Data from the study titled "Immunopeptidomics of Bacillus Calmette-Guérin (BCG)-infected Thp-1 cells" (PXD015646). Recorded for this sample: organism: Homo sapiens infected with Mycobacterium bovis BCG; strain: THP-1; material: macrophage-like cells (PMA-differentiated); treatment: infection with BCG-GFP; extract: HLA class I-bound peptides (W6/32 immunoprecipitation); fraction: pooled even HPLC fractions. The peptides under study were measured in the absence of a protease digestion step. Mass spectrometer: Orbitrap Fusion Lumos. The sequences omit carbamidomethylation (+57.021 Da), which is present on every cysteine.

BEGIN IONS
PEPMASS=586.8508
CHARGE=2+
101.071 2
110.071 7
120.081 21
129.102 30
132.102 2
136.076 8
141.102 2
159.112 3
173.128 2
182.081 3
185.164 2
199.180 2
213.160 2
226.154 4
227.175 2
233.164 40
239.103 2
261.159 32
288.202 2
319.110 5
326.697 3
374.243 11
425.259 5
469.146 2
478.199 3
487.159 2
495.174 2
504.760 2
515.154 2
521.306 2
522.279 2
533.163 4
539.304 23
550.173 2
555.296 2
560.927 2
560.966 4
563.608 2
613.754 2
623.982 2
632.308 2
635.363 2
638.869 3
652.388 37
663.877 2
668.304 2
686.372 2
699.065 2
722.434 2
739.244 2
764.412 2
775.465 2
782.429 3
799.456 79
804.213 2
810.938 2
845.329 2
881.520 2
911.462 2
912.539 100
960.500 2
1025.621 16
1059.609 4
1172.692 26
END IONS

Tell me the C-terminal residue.
Residue: leucine or isoleucine (L/I).

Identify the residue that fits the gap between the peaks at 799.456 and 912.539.
The spacing comes out at 113.083. That corresponds to leucine or isoleucine (L/I), residue mass 113.084.

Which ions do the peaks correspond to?
m/z 110.071: Imm-H
m/z 120.081: Imm-F
m/z 132.102: y1
m/z 199.180: int. LL-CO
m/z 227.175: int. LL
m/z 233.164: a2
m/z 261.159: b2
m/z 288.202: y2
m/z 326.697: y5^2+
m/z 374.243: b3
m/z 425.259: y3
m/z 521.306: b4
m/z 522.279: y4-NH3
m/z 539.304: y4
m/z 635.363: y5-NH3
m/z 652.388: y5
m/z 782.429: y6-NH3
m/z 799.456: y6
m/z 912.539: y7
m/z 1025.621: y8
m/z 1172.692: parent

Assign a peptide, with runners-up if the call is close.
  FLLFINHRL	0.99

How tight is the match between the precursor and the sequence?
The calculated m/z equals 586.8506; accordingly, the error equals +0.4 ppm.

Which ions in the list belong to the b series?
b2, b3 and b4.

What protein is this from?
DNA mismatch repair protein Mlh1 (MLH1, P40692, Homo sapiens), residues 258 to 266.

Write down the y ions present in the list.
y1, y2, y3, y4, y5, y6, y7 and y8.